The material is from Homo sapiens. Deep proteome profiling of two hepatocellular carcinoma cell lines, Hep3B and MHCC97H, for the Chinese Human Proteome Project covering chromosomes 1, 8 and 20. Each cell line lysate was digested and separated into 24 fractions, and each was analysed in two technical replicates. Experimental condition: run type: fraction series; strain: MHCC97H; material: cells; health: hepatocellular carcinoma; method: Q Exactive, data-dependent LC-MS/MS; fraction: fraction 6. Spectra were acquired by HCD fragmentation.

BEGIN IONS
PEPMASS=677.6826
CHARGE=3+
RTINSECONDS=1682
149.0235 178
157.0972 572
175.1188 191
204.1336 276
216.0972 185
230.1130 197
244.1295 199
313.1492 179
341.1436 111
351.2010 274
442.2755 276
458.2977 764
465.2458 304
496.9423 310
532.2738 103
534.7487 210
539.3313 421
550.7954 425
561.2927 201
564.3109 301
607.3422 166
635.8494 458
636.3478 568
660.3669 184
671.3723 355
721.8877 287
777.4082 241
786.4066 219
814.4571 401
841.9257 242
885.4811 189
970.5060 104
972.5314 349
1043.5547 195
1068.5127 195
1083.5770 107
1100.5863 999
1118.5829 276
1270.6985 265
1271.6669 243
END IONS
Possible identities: {"GVSSQETAGIGASAHLVNFKG with an M+1 precursor": "90%"}
Theoretical neutral mass: 2029.0229 Da; Intensity explained: 69%; Bond coverage: 16 of 20; Source protein: Nicotinamide phosphoribosyltransferase (NAMPT, P43490); Residues: 197-217; Species: Homo sapiens; Order taken from the database: G1-V2, S4-Q5, H15-L16, K20-G21
Assigned peaks:
157.0972 → b(2)
204.1336 → y(2)
216.0972 → int SQ
230.1130 → int TAG
244.1295 → b(3)
313.1492 → b(4)-H2O
351.2010 → y(3)
465.2458 → y(4)
550.7954 → y(11)++
564.3109 → y(5)
607.3422 → y(12)++
635.8494 → y(13)++
636.3478 → y(13)++ isotope
660.3669 → y(6)-NH3
671.3723 → y(14)++
721.8877 → y(15)++
777.4082 → y(16)-H2O++
786.4066 → y(16)++
814.4571 → y(7)
841.9257 → y(17)-NH3++
885.4811 → y(8)
972.5314 → y(9)
1043.5547 → y(10)
1083.5770 → y(11)-NH3
1100.5863 → y(11)
1270.6985 → y(13)